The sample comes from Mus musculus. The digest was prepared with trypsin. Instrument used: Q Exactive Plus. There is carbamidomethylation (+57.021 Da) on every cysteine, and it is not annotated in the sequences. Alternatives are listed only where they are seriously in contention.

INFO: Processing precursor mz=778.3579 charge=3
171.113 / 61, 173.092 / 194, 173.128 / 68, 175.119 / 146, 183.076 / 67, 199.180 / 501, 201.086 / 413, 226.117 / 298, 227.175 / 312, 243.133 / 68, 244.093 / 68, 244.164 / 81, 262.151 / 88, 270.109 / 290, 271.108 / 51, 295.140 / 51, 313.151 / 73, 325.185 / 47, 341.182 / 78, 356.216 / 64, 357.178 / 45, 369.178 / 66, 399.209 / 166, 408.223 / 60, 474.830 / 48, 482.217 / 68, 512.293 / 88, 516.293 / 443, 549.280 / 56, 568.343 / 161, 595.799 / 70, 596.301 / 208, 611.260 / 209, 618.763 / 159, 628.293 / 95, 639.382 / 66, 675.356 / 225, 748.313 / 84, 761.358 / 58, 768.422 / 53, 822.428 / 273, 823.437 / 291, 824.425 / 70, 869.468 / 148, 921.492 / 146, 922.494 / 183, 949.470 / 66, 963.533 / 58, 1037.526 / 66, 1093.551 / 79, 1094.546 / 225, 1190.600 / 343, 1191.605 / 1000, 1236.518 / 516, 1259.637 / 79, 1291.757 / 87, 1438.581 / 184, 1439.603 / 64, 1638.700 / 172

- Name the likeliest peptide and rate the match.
  ILENPQSLSDPNNYHEFCR, very high

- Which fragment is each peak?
  y1 175.119, a2 199.180, b2 227.175, int(PQS-H2O) 295.140, int(PQS) 313.151, b3 356.216, int(LEN) 357.178, y3 482.217, y4 611.260, y9(2+) 618.763, int(PQSLSD) 628.293, y5 748.313, y9 1236.518, y11 1438.581, y13 1638.700

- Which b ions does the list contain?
  b2 and b3.

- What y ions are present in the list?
  y1, y3, y4, y5, y9, y11 and y13.

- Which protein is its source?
  Exportin-7 (Xpo7, Q9EPK7), residues 314 to 332.